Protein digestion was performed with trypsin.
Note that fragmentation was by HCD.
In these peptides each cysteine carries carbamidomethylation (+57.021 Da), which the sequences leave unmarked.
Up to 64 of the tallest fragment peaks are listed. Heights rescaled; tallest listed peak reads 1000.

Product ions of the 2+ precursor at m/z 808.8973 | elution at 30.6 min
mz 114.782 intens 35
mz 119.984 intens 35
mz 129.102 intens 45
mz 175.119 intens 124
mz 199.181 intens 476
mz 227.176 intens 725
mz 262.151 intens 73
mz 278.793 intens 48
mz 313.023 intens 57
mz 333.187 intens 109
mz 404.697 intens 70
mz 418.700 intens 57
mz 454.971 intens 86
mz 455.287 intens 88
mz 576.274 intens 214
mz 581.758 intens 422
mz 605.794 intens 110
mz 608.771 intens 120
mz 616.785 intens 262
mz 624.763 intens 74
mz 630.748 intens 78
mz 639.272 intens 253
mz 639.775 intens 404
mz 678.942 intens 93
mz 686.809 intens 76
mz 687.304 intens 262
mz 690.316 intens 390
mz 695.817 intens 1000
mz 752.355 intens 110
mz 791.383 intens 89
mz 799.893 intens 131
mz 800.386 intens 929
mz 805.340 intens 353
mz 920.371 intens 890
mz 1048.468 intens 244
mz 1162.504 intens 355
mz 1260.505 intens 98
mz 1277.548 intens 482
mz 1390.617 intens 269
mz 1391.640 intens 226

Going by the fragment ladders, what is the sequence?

Precursor neutral mass is 1615.780 Da (m/z 808.8973, charge state 2+).

y ladder as read from the C-terminus, with water plus a proton (19.018) as the base:
y1 175.119: +156.101 = R
y2 262.151: +87.032 = S
y3 333.187: +71.036 = A
y? 576.274: +243.087 = a gap consistent with D + Q, or E + N, or G + W
y? 690.316: +114.042 = N
y? 805.340: +115.024 = D
y? 920.371: +115.031 = D
y? 1048.468: +128.097 = K
y? 1162.504: +114.036 = N
y? 1277.548: +115.044 = D
y? 1390.617: +113.069 = L/I
Gap from the last y ion to MH+: 226.17 = tentatively L/I + L/I

b series from the N-terminal end, starting value H+ (1.007):
b2 227.176: +226.169 = tentatively L/I + L/I
b4 455.287: +228.111 = a gap consistent with D + L/I, or E + V, or M + P

That gives (226.169 Da)LDNKDDN(243.087 Da)ASR; these steps do not settle the rest. L stands for leucine or isoleucine, which have the same mass.

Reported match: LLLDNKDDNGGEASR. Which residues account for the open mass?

- LL: calculated 226.168, observed 226.169
- GGE: calculated 243.086, observed 243.087
The whole peptide comes to 1615.780 Da, against 1615.780 measured.

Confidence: 99%
Assigned peaks: 175.119 y1; 199.181 a2; 227.176 b2; 262.151 y2; 333.187 y3; 455.287 b4; 576.274 y6; 581.758 y11^2+; 639.272 y12^2+; 686.809 y13-18^2+; 687.304 y13-17^2+; 690.316 y7; 695.817 y13^2+; 752.355 y14^2+; 799.893 prec-18^2+; 800.386 prec-17^2+; 805.340 y8; 920.371 y9; 1048.468 y10; 1162.504 y11; 1260.505 y12-17; 1277.548 y12; 1390.617 y13